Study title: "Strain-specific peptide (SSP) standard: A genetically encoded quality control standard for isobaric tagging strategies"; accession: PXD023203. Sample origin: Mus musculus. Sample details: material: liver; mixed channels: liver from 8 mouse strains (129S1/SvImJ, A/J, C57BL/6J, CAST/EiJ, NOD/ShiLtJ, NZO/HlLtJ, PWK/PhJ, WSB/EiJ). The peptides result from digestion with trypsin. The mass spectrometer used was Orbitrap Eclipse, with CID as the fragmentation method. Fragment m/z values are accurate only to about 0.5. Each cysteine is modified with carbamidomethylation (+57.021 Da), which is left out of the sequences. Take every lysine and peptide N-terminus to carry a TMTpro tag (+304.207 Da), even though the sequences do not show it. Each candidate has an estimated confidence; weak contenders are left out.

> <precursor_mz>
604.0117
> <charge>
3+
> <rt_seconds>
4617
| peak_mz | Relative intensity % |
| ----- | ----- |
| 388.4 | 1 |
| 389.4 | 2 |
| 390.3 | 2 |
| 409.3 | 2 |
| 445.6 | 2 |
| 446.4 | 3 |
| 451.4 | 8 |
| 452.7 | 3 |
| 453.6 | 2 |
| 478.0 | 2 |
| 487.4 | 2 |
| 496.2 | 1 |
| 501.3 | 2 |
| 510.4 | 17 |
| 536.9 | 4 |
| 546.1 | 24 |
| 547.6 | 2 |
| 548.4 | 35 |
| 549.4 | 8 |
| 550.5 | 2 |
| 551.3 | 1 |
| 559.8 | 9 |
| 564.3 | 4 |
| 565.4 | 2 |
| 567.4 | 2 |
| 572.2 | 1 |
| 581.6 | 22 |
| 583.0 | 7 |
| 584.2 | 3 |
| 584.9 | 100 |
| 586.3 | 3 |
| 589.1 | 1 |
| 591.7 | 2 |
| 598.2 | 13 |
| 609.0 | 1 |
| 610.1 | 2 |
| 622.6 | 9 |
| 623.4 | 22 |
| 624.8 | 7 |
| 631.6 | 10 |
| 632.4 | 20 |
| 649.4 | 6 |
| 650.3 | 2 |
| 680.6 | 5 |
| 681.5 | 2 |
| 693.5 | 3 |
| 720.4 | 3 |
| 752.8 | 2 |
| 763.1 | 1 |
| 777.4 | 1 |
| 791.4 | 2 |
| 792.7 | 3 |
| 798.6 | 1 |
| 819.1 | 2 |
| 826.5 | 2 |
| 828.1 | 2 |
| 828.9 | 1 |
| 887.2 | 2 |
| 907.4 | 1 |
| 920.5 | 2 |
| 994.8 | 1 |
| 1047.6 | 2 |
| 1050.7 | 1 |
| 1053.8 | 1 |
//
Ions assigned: 451.4 (y1+ +K); 548.4 (y2+ +P); 649.4 (y3+ +T); 720.4 (y4+ +A); 389.4 (b4++); 510.4 (b6++ +LQ[Deamidated]); 546.1 (b7++ +A); 581.6 (b8++ +A); 631.6 (b9++ +T); 680.6 (b10++ +P); 536.9 (b7-H2O++); 598.2 (precursor-H2O+++); 549.4 (y2+ M+1); 650.3 (y3+ M+1)
Top candidate: FGMHLQ[Deamidated]AATPK
Reliability: confident
Close rivals: none
PTMs: deamidation on Q6
Elemental formula: C70[13C]14H134N16[15N]4O21S
Monoisotopic mass: 1809.0104 Da
Error: +1.6 ppm
Matched intensity: 39%
Protein match: Ornithine transcarbamylase, mitochondrial (Otc, P11725)
Order not fixed by the main ion series: F1-H4, L5-Q6